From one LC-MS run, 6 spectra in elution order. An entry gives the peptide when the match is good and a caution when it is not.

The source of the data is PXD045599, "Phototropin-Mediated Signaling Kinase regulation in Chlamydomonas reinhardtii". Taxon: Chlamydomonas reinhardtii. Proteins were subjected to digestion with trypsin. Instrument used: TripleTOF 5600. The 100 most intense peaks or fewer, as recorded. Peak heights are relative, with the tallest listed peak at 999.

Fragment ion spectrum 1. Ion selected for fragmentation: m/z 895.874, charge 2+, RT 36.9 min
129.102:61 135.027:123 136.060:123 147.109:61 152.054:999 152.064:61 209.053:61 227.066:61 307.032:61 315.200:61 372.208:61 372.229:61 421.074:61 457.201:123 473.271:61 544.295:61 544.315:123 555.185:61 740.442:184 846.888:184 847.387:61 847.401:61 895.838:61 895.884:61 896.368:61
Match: S[Phospho]KGSDS[Phospho]EAEPVATGPAK - uncertain, 50% or SKGS[Phospho]DS[Phospho]EAEPVATGPAK - outside chance, 35% or something unlisted - outside chance, 15%
Same sequence; the site is what is uncertain.
Precursor neutral mass: 1789.733 Da
Assignments under the best match:
129.102  y1-H2O
315.200  y3
372.229  y4
457.201  b5-H3PO4
473.271  y5
544.315  y6
555.185  b5
740.442  y8
846.888  p-H3PO4^2
847.387  p-H3PO4^2+i

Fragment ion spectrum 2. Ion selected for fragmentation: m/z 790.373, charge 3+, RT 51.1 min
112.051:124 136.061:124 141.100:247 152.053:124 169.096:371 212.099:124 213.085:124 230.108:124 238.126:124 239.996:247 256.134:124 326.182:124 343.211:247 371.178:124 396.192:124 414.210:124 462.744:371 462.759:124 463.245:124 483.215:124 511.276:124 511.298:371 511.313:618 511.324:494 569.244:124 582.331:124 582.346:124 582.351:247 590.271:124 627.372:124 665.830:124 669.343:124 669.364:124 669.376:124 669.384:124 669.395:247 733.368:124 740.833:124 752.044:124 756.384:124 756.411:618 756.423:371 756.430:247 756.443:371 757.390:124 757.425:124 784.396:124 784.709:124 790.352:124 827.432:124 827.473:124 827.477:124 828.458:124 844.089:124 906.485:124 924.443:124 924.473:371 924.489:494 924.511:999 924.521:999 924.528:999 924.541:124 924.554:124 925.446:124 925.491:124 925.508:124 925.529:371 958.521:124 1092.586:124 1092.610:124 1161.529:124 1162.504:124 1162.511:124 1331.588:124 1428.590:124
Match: QELES[Phospho]LRSSS[Phospho]PAPASSAPAPAR - uncertain, 40% or QELESLRSS[Phospho]S[Phospho]PAPASSAPAPAR - outside chance, 15% or QELESLRS[Phospho]SS[Phospho]PAPASSAPAPAR - outside chance, 10% or QELES[Phospho]LRSS[Phospho]SPAPASSAPAPAR - outside chance, 10% or something unlisted - outside chance, 25%
Same sequence; the site is what is uncertain.
Precursor neutral mass: 2368.097 Da
Assignments under the best match:
326.182  y3-NH3
343.211  y3
462.744  y10^2
463.245  y10^2+i
483.215  b4-NH3
511.298  y5
569.244  b5-H3PO4
582.331  y6
669.364  y7
756.411  y8
790.352  p^3
827.432  y9
906.485  y10-H2O
924.489  y10
1092.586  y12

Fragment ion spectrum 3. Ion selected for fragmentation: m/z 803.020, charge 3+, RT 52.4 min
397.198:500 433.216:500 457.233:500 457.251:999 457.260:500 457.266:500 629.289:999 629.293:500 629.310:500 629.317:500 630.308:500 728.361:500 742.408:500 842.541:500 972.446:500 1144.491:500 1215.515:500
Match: VEGGASGVAPAS[Phospho]EAGDDDIGDGAGPR - uncertain, 50% or VEGGAS[Phospho]GVAPASEAGDDDIGDGAGPR - outside chance, 10% or something unlisted - uncertain, 40%
Same sequence; the site is what is uncertain.
Precursor neutral mass: 2406.038 Da
Assignments under the best match:
457.251  y5
629.293  y7
728.361  b9
972.446  y10
1144.491  y12
1215.515  y13

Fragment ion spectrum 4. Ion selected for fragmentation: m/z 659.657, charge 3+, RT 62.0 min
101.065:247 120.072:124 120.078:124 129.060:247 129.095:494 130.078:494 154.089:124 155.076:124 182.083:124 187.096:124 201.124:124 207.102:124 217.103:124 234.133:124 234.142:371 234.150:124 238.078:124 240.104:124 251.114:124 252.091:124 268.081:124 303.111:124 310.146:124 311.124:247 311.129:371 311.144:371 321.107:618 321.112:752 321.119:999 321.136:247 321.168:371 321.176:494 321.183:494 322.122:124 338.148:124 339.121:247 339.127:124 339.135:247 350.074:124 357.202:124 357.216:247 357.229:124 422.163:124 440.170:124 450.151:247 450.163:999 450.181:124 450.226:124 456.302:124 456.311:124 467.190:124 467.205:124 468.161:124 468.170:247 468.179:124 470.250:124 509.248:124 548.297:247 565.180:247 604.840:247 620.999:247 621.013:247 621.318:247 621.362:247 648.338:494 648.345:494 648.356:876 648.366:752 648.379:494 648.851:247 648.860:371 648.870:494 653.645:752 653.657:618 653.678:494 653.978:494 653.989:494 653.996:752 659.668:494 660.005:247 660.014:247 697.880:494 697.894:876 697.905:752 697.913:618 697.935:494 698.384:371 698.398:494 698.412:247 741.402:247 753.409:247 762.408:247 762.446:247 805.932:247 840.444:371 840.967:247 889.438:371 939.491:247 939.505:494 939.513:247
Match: QAS[Phospho]SEVSLRPTSSVFSSK - probable, 90% or QASS[Phospho]EVSLRPTSSVFSSK - outside chance, 10%
Same sequence; the site is what is uncertain.
Mods: phosphorylation on S3
Intensity explained: 21%
Precursor neutral mass: 1975.949 Da
Assignments under the best match:
120.078  F immonium
234.142  y2
321.176  y3
350.074  b3-NH3
357.229  internal SLR
450.226  y4-H2O
470.250  y9^2
548.297  y10^2
565.180  b5-H2O
604.840  y11^2
648.356  y12^2
653.645  p-H2O^3
653.978  p-H2O^3+i
697.880  y13^2
753.409  y14-H2O^2
762.408  y14^2
805.932  y15^2
840.444  y16-H3PO4^2
889.438  y16^2
939.491  y9

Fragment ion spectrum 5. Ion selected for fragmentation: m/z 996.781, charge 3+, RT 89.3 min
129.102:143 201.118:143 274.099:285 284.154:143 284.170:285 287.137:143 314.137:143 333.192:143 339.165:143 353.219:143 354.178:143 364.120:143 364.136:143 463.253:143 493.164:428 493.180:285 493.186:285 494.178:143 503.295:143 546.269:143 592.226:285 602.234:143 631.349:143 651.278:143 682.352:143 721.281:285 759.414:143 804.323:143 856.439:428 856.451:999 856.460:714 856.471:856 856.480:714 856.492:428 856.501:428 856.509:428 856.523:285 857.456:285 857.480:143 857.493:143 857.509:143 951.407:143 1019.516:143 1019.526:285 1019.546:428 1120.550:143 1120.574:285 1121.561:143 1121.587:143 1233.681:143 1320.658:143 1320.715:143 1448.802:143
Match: [Acetyl]-S[Phospho]DHEVETFESADAGASLTYPQQAGTVR - probable, 90%
Mods: acetylation on the N-terminus and phosphorylation on S1
Intensity explained: 26%
Precursor neutral mass: 2987.321 Da
Assignments:
287.137  internal AGAS
354.178  internal PQQ
364.120  b3-H3PO4
493.164  b4-H3PO4
503.295  y5
592.226  b5-H3PO4
631.349  y6
721.281  b6-H3PO4
759.414  y7
856.460  y8
1019.526  y9
1120.574  y10
1233.681  y11
1320.715  y12

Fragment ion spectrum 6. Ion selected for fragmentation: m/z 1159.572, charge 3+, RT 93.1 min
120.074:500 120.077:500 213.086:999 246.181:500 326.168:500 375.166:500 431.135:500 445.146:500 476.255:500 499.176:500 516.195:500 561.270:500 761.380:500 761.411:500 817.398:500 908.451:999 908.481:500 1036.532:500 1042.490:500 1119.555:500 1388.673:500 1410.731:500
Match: KADM[Oxidation]VSPDLSLTNLESTFTNLM[Oxidation]QFSGGENAVK - uncertain, 60% or something unlisted - uncertain, 40%
Precursor neutral mass: 3475.694 Da
Assignments:
246.181  y2
561.270  b5
761.380  y8
908.451  y9
1042.490  b10-H2O
1388.673  b13